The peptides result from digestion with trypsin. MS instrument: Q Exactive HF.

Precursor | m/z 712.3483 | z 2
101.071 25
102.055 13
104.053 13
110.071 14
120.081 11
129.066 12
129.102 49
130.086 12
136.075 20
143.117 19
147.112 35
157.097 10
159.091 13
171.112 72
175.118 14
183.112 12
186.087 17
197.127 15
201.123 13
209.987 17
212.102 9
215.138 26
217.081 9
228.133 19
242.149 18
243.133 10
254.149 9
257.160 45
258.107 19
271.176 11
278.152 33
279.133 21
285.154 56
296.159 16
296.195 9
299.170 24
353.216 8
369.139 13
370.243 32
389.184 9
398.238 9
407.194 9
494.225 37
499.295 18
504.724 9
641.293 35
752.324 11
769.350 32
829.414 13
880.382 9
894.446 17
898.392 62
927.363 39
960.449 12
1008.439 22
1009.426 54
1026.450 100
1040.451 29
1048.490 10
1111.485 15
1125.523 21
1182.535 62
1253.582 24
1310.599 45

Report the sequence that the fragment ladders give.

The neutral mass of the precursor (m/z 712.3483, 2+) is 1422.682 Da.

The y-ion series, read from the C-terminus, with a start of 19.018 (water plus a proton):
y1 147.112: +128.094 = K
y2 278.152: +131.040 = M
y3 407.194: +129.042 = E
y4 494.225: +87.031 = S
y5 641.293: +147.068 = F
y6 769.350: +128.057 = Q
y7 898.392: +129.042 = E
y8 1026.450: +128.058 = Q
y9 1125.523: +99.073 = V
y10 1182.535: +57.012 = G
y11 1253.582: +71.047 = A
y12 1310.599: +57.017 = G
Step from the last y ion to MH+: 113.09 = L/I

b series, read from the N-terminus, beginning at a proton (1.007):
b2 171.112: +170.105 = a gap, perhaps A + V, or G + L/I
b3 242.149: +71.037 = A
b4 299.170: +57.021 = G
b5 398.238: +99.068 = V

The peptide IGAGVQEQFSEMK is the match, with a theoretical mass of 1422.681 Da. Caveat: nothing in these steps tells L from I.

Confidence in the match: very high
Explained peaks:
Q immonium 101.07
E immonium 102.06
M immonium 104.05
F immonium 120.08
int GA 129.07
y1-H2O+ 129.10
y1-NH3+ 130.09
a2+ 143.12
y1+ 147.11
int GV 157.10
b2+ 171.11
int GAG 186.09
int SE 217.08
int VQ 228.13
b3+ 242.15
int QE 258.11
a4+ 271.18
y2+ 278.15
int GVQ 285.15
b4+ 299.17
a5+ 370.24
y3-H2O+ 389.18
b5+ 398.24
y3+ 407.19
y4+ 494.23
y8-H2O++ 504.72
y5+ 641.29
y6-NH3+ 752.32
y6+ 769.35
y7-H2O+ 880.38
y7+ 898.39
y8-H2O+ 1008.44
y8-NH3+ 1009.43
y8+ 1026.45
y9+ 1125.52
y10+ 1182.54
y11+ 1253.58
y12+ 1310.60